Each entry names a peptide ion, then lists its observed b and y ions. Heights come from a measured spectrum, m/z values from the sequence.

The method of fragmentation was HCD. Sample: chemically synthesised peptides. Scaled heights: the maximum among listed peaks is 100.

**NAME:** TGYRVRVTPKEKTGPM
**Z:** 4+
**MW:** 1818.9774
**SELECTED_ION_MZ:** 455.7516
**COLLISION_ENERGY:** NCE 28
Peak|mz|INTENSITY (%)|assignment
1|150.058|13|y1
2|159.076|5|b2
3|247.111|18|y2
4|304.133|3|y3
5|311.847|11|b8 3+
6|386.896|17|b10 3+
7|405.180|5|y4
8|416.743|4|b7 2+
9|429.910|12|b11 3+
10|467.267|72|b8 2+
11|472.609|13|b12 3+
12|500.289|4|y13 3+
13|506.291|6|b13 3+
14|515.793|4|b9 2+
15|525.298|100|b14 3+
16|533.275|16|y5
17|557.649|23|b15 3+
18|573.651|5|y15 3+
19|579.841|28|b10 2+
20|662.318|34|y6
//

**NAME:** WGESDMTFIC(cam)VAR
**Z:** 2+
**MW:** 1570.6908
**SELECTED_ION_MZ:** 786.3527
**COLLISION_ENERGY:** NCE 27
Peak|mz|INTENSITY (%)|assignment
1|175.119|37|y1
2|244.108|35|b2
3|246.156|14|y2
4|373.151|27|b3
5|505.255|63|y4
6|575.210|19|b5
7|618.339|46|y5
8|765.408|73|y6
9|866.455|100|y7
10|997.496|48|y8
11|1112.523|54|y9
12|1199.555|78|y10
13|1328.597|38|y11
14|1385.619|55|y12
//

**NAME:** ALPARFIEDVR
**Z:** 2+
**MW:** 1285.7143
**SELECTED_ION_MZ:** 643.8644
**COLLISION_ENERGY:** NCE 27
Peak|mz|INTENSITY (%)|assignment
1|175.119|4|y1
2|185.128|1|b2
3|274.187|100|y2
4|389.214|2|y3
5|509.319|1|b5
6|551.804|2|y9 2+
7|778.409|1|y6
8|898.515|2|b8
9|1013.541|87|b9
10|1112.610|2|b10
//

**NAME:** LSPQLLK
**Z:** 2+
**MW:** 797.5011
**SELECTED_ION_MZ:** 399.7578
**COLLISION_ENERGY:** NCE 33
Peak|mz|INTENSITY (%)|assignment
1|147.113|18|y1
2|201.123|41|b2
3|260.197|7|y2
4|298.176|1|b3
5|299.700|77|y5 2+
6|343.216|4|y6 2+
7|373.281|25|y3
8|426.235|9|b4
9|501.340|13|y4
10|539.319|4|b5
11|598.392|100|y5
12|685.424|26|y6
//

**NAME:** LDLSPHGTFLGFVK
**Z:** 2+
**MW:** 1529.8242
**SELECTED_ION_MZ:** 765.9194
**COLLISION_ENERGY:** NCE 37
Peak|mz|INTENSITY (%)|assignment
1|147.113|86|y1
2|229.118|76|b2
3|246.181|52|y2
4|342.202|20|b3
5|393.250|13|y3
6|429.234|13|b4
7|450.271|38|y4
8|503.279|100|y9 2+
9|526.287|3|b5
10|551.806|33|y10 2+
11|563.355|16|y5
12|595.322|12|y11 2+
13|651.864|3|y12 2+
14|663.346|10|b6
15|709.377|4|y13 2+
16|720.367|7|b7
17|811.471|18|y7
18|821.415|15|b8
19|868.493|99|y8
20|968.484|18|b9
21|1005.552|44|y9
22|1081.568|9|b10
23|1102.604|65|y10
24|1138.589|45|b11
25|1189.636|13|y11
26|1285.658|17|b12
27|1302.720|2|y12
28|1384.726|4|b13
//

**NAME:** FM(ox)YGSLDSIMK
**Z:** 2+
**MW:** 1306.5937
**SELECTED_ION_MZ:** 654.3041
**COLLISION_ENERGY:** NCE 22
Peak|mz|INTENSITY (%)|assignment
1|147.113|5|y1
2|278.153|6|y2
3|295.111|60|b2
4|391.237|2|y3
5|458.174|13|b3
6|478.269|5|y4
7|507.252|2|y9 2+
8|515.196|3|b4
9|580.770|13|y10 2+
10|593.296|5|y5
11|602.228|2|b5
12|706.380|5|y6
13|715.312|1|b6
14|793.412|7|y7
15|830.339|2|b7
16|850.434|29|y8
17|1013.497|100|y9
18|1030.455|2|b9
19|1160.533|2|y10
20|1161.495|2|b10
//

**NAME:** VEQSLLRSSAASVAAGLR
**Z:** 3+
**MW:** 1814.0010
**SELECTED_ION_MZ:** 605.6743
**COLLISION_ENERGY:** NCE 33
Peak|mz|INTENSITY (%)|assignment
1|175.119|9|y1
2|229.118|20|b2
3|288.203|1|y2
4|345.224|7|y3
5|357.177|5|b3
6|416.262|15|y4
7|444.209|1|b4
8|487.299|37|y5
9|500.775|1|b9 2+
10|536.293|1|b10 2+
11|557.293|1|b5
12|573.323|9|y12 2+
13|586.367|11|y6
14|629.865|17|y13 2+
15|673.399|19|y7
16|686.407|14|y14 2+
17|729.923|57|y15 2+
18|744.436|11|y8
19|764.410|1|b16 2+
20|793.952|100|y16 2+
21|815.473|7|y9
22|858.474|35|y17 2+
23|902.505|3|y10
24|913.510|1|b8
25|989.537|5|y11
26|1000.542|2|b9
27|1071.579|3|b10
28|1142.616|3|b11
29|1229.648|3|b12
//